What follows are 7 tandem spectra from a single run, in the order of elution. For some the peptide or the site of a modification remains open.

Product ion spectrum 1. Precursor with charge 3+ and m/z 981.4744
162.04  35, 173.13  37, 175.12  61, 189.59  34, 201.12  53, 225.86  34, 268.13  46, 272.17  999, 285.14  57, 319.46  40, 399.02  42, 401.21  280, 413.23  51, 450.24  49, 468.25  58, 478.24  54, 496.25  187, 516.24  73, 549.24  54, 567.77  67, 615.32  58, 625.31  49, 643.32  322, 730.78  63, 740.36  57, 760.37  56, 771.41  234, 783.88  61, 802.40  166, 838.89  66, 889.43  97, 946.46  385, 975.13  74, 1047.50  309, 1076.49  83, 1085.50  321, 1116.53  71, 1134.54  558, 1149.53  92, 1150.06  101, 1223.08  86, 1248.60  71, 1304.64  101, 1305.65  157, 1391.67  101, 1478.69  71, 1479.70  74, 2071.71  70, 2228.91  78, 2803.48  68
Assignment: VTGTHFKPSTSGSSSSSGLSTGSGTKDEPR selected as M+3
Confidence: confident, 99%
PTMs: none | Bonds covered: 16 of 29 | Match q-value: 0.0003 | Residues whose order the peaks leave open: V1-T2, G3-H5, P8-S15, G18-L19, G24-K26
Ion assignments:
* 173.13 = a2
* 175.12 = y1
* 201.12 = b2
* 272.17 = y2
* 285.14 = HF internal
* 401.21 = y3
* 468.25 = a5
* 478.24 = b5-H2O
* 496.25 = b5
* 516.24 = y4
* 567.77 = y11^2+
* 615.32 = a6
* 625.31 = b6-H2O
* 643.32 = b6
* 771.41 = b7
* 802.40 = y7
* 889.43 = y8
* 946.46 = y9
* 1047.50 = y10
* 1076.49 = y23-NH3^2+
* 1116.53 = y11-H2O
* 1134.54 = y11
* 1304.64 = y13
* 1305.65 = y13 M+1
* 1391.67 = y14
* 1478.69 = y15
* 1479.70 = y15 M+1

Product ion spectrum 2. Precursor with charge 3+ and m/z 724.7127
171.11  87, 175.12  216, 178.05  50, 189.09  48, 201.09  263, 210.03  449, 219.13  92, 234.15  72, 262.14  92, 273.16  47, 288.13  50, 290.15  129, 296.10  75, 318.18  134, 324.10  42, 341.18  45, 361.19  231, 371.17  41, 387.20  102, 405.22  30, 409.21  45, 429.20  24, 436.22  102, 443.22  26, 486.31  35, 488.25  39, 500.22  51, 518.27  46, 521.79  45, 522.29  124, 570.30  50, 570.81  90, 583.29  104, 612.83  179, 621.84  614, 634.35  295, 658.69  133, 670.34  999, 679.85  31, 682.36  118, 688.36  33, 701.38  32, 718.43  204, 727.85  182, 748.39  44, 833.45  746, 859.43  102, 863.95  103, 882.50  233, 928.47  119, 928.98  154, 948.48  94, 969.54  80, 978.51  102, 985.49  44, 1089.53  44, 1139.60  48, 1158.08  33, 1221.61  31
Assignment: AEVELC[+57.0215]RPLRN[+0.9840]DVLISMR
Confidence: probable, 90%
PTMs: carbamidomethylation on C6 and deamidation on N11 | Bonds covered: 6 of 17 | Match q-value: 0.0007 | Residues whose order the peaks leave open: A1-E2, V3-E4, L5-R10, V13-M17
Ion assignments:
* 175.12 = y1
* 201.09 = b2
* 429.20 = b4
* 612.83 = b10^2+
* 670.34 = b11^2+
* 718.43 = y6
* 727.85 = b12^2+
* 833.45 = y7
* 863.95 = y14-NH3^2+
* 928.47 = y15-NH3^2+
* 928.98 = y15-NH3^2+ M+1
* 948.48 = y8

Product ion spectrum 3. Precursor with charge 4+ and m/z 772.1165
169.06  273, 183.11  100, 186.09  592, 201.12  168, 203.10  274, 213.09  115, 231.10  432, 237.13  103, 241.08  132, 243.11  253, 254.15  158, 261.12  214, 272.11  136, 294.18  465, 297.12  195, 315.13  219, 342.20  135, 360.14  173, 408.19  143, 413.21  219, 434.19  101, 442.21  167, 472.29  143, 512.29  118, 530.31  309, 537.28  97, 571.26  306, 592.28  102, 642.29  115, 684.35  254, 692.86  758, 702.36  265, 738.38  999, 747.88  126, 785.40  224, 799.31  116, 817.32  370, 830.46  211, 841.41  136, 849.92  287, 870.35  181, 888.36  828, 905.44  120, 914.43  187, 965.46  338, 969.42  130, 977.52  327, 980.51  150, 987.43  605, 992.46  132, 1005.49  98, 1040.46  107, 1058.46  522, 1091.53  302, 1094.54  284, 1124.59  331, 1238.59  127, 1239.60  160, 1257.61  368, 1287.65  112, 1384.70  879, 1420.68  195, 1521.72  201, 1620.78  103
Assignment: C[+39.9949]KGLEMDAVAVTEEGQPYFFKGDHVFK
Confidence: likely, 70%
Ion assignments:
* 183.11 = VT-H2O internal
* 186.09 = GQ internal
* 201.12 = VT internal
* 203.10 = TE-CO internal
* 213.09 = TE-H2O internal
* 231.10 = TE internal
* 237.13 = HV internal
* 261.12 = PY internal
* 272.11 = b2
* 294.18 = y2
* 297.12 = EGQ-H2O internal
* 315.13 = EGQ internal
* 360.14 = TEE internal
* 408.19 = PYF internal
* 442.21 = b4
* 530.31 = y4
* 571.26 = b5
* 692.86 = y11^2+
* 702.36 = y6
* 747.88 = y12-H2O^2+
* 785.40 = y13^2+
* 799.31 = b7-H2O
* 817.32 = b7
* 830.46 = y7
* 841.41 = y14-NH3^2+
* 849.92 = y14^2+
* 870.35 = b8-H2O
* 888.36 = b8
* 905.44 = y15-H2O^2+
* 914.43 = y15^2+
* 969.42 = b9-H2O
* 977.52 = y8
* 987.43 = b9
* 1005.49 = y17-H2O^2+
* 1040.46 = b10-H2O
* 1058.46 = b10
* 1124.59 = y9
* 1287.65 = y10
* 1384.70 = y11

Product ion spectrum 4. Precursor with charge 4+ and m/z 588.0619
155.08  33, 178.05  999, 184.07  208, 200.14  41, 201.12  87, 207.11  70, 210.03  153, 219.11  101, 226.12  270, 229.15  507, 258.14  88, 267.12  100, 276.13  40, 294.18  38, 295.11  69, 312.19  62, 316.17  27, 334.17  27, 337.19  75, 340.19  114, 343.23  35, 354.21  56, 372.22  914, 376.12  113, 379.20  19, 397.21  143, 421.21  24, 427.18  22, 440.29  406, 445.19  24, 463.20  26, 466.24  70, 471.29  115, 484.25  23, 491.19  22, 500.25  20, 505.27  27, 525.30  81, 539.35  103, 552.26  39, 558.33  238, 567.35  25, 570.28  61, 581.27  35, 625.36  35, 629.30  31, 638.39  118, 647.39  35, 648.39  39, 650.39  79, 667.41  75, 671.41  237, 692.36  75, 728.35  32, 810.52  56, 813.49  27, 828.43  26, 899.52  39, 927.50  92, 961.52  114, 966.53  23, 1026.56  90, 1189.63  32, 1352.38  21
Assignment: AKVPEIMSAVYMEDILSVPQK selected as M+1
Confidence: confident, 99%
PTMs: none | Bonds covered: 11 of 20 | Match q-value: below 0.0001 | Residues whose order the peaks leave open: A1-K2, V3-E5, M7-A9, M12-E13, D14-I15, P19-K21
Ion assignments:
* 200.14 = b2
* 258.14 = y2-NH3
* 334.17 = AVY internal
* 340.19 = PEI internal
* 354.21 = y3-H2O
* 372.22 = y3
* 376.12 = MED internal
* 421.21 = SAVY internal
* 471.29 = y4
* 505.27 = b10-NH3^2+
* 525.30 = b5
* 558.33 = y5
* 629.30 = PEIMSA internal
* 638.39 = b6
* 671.41 = y6
* 899.52 = y8
* 927.50 = b9
* 1026.56 = b10
* 1189.63 = b11

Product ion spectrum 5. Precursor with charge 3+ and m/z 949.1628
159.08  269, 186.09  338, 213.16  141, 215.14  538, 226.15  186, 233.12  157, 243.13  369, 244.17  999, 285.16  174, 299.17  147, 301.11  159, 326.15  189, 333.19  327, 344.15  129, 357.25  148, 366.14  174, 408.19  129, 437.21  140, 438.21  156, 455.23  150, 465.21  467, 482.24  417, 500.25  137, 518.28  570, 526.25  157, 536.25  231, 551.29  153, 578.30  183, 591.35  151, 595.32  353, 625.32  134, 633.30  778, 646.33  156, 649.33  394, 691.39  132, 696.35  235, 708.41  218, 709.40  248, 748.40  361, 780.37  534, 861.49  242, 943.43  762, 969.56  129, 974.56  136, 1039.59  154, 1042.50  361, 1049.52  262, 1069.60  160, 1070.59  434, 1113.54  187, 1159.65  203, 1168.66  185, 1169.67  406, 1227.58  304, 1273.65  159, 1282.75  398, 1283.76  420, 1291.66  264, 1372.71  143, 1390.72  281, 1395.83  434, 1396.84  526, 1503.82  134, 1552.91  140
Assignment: ELVDSVPAHTELVLLNAVYFN[+0.9840]GQWK selected as M+2
Confidence: probable, 90%
PTMs: deamidation on N21 | Bonds covered: 13 of 24 | Residues whose order the peaks leave open: E1-L2, V3-T10, E11-L12, G22-Q23, W24-K25
Ion assignments:
* 215.14 = a2
* 243.13 = b2
* 285.16 = NAV internal
* 299.17 = LNA internal
* 301.11 = N[+0.9840]GQ internal
* 333.19 = y2
* 518.28 = y4
* 526.25 = b5-H2O
* 536.25 = PAHTE internal
* 625.32 = b6-H2O
* 633.30 = y5
* 646.33 = b12^2+
* 649.33 = PAHTEL internal
* 780.37 = y6
* 943.43 = y7
* 1042.50 = y8
* 1049.52 = b10
* 1113.54 = y9
* 1227.58 = y10
* 1273.65 = b12-H2O
* 1291.66 = b12
* 1372.71 = b13-H2O
* 1390.72 = b13
* 1503.82 = b14

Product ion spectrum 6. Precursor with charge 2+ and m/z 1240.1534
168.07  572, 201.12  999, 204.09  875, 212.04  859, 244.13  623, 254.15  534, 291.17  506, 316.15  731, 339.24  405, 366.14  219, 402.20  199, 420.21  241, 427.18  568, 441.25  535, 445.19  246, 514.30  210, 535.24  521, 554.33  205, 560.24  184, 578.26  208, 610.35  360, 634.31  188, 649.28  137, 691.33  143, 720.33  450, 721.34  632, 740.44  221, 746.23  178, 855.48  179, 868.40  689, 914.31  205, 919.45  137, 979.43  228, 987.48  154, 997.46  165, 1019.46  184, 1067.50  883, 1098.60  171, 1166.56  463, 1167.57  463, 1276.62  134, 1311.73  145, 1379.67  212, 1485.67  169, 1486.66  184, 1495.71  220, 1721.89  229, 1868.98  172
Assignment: KDPVGLFLLDNVVAQFSVDESGK selected as M+2
Confidence: confident, 99%
PTMs: none | Bonds covered: 11 of 22 | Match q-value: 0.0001 | Residues whose order the peaks leave open: K1-D2, P3-L6, F7-D10, N11-V12, A14-Q15, S21-K23
Ion assignments:
* 244.13 = b2
* 254.15 = PVG internal
* 291.17 = y3
* 402.20 = y4-H2O
* 420.21 = y4
* 514.30 = PVGLF internal
* 535.24 = y5
* 610.35 = b6
* 634.31 = y6
* 721.34 = y7
* 868.40 = y8
* 979.43 = y9-NH3
* 1067.50 = y10
* 1098.60 = b10
* 1166.56 = y11
* 1167.57 = y11 M+1
* 1311.73 = b12
* 1379.67 = y13

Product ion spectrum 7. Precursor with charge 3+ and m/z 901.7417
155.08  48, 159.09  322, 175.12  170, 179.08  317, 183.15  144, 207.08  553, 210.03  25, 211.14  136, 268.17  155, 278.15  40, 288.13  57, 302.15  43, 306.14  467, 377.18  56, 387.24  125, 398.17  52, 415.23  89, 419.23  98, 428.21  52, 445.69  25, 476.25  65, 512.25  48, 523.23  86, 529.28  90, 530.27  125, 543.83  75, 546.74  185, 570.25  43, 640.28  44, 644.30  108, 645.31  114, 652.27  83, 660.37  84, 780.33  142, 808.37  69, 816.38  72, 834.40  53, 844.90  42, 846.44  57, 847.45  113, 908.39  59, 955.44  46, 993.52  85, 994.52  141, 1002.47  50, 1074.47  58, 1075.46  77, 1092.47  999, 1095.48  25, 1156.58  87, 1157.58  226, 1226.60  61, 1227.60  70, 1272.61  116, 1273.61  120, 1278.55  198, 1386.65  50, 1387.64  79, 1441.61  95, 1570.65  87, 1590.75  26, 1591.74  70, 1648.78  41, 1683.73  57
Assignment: [+43.0058]-YVLGEQTWIEYWPSQQEC[+57.0215]TSR
Confidence: probable, 90%
PTMs: carbamylation on the N-terminus and carbamidomethylation on C18 | Bonds covered: 15 of 20 | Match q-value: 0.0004 | Residues whose order the peaks leave open: E5-T7, P13-S14, C18-S20
Ion assignments:
* 159.09 = immonium W
* 175.12 = y1
* 179.08 = a1
* 207.08 = b1
* 278.15 = a2
* 288.13 = b2-H2O
* 306.14 = b2
* 419.23 = b3
* 428.21 = LGEQ internal
* 445.69 = y7-H2O^2+
* 476.25 = b4
* 523.23 = y4
* 529.28 = QTWI internal
* 546.74 = y9^2+
* 570.25 = PSQQE internal
* 652.27 = y5
* 780.33 = y6
* 816.38 = b7-H2O
* 834.40 = b7
* 908.39 = y7
* 1002.47 = b8-H2O
* 1074.47 = y9-H2O
* 1075.46 = y9-NH3
* 1092.47 = y9
* 1278.55 = y10
* 1441.61 = y11
* 1570.65 = y12
* 1683.73 = y13

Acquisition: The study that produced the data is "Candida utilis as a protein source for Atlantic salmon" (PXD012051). Species sampled: Salmo salar. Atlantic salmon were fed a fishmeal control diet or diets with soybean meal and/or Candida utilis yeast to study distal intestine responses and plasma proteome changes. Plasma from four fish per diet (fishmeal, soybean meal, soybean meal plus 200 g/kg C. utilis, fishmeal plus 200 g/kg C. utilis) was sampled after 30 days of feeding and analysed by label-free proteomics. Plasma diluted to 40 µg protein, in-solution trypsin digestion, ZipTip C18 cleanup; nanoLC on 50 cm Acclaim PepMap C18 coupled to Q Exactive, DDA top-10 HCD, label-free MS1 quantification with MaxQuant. Recorded for this sample: material: blood plasma. Peptides were produced with trypsin as the protease. Tandem mass spectra were obtained on Q Exactive.